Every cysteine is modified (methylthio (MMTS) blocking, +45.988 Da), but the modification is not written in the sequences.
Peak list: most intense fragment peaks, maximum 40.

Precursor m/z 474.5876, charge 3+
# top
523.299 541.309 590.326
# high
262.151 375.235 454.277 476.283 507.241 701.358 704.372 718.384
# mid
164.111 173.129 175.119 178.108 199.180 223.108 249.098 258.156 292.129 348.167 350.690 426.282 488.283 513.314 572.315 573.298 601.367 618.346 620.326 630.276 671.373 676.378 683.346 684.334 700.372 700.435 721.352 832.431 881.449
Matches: {"RTPVSYQNTISR": 0.99}
Mods: none
Precursor mass error: -0.9 ppm
Annotation: 541.309: b5 | 590.326: y5 | 523.299: b5-H2O | 704.372: b6 | 701.358: y6-NH3 | 454.277: b4 | 718.384: y6 | 476.283: y4 | 375.235: y3 | 262.151: y2 | 676.378: a6 | 832.431: b7 | 573.298: y5-NH3 | 175.119: y1 | 426.282: a4 | 572.315: y5-H2O | 258.156: b2 | 350.690: y6-H2O²⁺ | 178.108: b3²⁺ | 513.314: a5 | 292.129: int. YQ | 700.372: y6-H2O | 881.449: y7

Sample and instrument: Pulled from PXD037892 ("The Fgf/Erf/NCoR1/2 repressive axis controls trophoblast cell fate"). Taxon: Mus musculus. Sample details: strain: TSGFP trophoblast stem cell line; material: trophoblast stem cells; genotype: Tbl1x-3xFlag overexpression; treatment: PD0325901; dose: 3 µM; extract: anti-FLAG co-immunoprecipitation of nuclear extract, on-bead digest; method: Orbitrap Fusion Lumos. Enzyme used for proteolysis: trypsin. Peptides were fragmented with HCD.